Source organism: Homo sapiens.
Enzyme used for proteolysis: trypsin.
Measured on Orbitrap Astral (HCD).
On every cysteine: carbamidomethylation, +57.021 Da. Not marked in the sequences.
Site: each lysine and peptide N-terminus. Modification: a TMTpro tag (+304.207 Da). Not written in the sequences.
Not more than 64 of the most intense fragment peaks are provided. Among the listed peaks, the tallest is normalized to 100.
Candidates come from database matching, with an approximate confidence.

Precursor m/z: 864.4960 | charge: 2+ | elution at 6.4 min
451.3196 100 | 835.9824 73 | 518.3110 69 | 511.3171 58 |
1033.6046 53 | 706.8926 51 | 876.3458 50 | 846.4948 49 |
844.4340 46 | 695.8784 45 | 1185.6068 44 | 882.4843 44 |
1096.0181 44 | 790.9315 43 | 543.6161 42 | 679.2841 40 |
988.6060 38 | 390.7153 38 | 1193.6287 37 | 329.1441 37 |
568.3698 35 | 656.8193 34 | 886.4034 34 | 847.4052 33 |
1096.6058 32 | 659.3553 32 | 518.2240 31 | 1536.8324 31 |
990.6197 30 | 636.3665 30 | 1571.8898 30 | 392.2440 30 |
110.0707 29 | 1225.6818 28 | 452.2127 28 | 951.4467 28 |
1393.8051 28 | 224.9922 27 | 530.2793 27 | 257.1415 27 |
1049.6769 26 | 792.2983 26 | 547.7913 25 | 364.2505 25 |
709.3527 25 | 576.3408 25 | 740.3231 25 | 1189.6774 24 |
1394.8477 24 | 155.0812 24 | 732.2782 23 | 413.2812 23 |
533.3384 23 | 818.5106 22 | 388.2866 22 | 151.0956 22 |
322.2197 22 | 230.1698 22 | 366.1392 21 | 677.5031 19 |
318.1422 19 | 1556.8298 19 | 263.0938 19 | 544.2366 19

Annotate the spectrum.
y1 at 451.3196, y5 at 882.4843, y8 at 1189.6774, b1 at 392.2440, b3 at 636.3665, b5 at 846.4948, a1 at 364.2505, a2 at 511.3171, a5 at 818.5106

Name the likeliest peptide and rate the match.
SFPPITNSEK
Estimated probability: 98%